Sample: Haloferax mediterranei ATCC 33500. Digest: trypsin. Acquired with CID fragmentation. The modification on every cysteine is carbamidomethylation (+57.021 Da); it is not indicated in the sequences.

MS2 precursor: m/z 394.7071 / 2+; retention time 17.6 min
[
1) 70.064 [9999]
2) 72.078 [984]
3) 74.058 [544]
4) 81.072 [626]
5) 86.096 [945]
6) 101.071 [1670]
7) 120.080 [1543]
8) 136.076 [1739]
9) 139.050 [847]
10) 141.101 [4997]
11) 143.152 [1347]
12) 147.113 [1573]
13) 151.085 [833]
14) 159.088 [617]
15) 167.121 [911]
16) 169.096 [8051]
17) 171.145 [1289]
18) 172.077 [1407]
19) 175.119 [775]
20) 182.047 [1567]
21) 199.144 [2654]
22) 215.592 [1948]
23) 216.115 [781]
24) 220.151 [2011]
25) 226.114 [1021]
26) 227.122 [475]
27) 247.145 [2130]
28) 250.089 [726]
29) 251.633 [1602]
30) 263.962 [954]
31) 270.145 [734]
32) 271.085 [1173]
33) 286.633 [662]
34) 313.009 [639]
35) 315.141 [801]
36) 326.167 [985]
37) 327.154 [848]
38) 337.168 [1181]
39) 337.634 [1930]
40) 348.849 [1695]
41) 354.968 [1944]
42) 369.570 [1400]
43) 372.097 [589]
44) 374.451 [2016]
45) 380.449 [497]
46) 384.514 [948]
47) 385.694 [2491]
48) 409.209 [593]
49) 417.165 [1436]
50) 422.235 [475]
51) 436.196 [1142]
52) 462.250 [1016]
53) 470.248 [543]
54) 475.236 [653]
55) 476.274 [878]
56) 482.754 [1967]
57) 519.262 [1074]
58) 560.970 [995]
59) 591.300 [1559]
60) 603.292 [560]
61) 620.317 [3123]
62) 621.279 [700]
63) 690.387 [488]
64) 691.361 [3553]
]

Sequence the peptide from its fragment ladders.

At charge 2+, a precursor m/z of 394.7071 gives a neutral mass of 787.400 Da.

y series, reading in from the C-terminus, initial value water plus a proton (19.018):
y1 175.119: +156.101 = R
y3 462.250: +287.131 = possibly M + R, or T + W (order not shown)
y4 519.262: +57.012 = G
y5 620.317: +101.055 = T
y6 691.361: +71.044 = A
Interval from the last y ion to the full peptide (MH+): 97.05 = P

b series, N-terminal residue first, counted from a proton (1.007):
b2 169.096: +168.089 = possibly A + P (order not shown)
b3 270.145: +101.049 = T

Putting the steps together: PATG[287.131]R. This is not a full sequence.

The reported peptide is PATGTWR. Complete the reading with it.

The gap of 287.131 is TW, calculated 287.127.
Whole peptide: calculated 787.398 Da, measured 787.400.

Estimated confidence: probable
Peaks accounted for:
  70.064 immonium P
  169.096 b_2
  141.101 a_2
  691.361 y_6
  620.317 y_5
  385.694 precursor-H2O^2
  337.168 y_6-H2O^2
  519.262 y_4
  462.250 y_3
  151.085 b_2-H2O
  175.119 y_1
  270.145 b_3
  603.292 y_5-NH3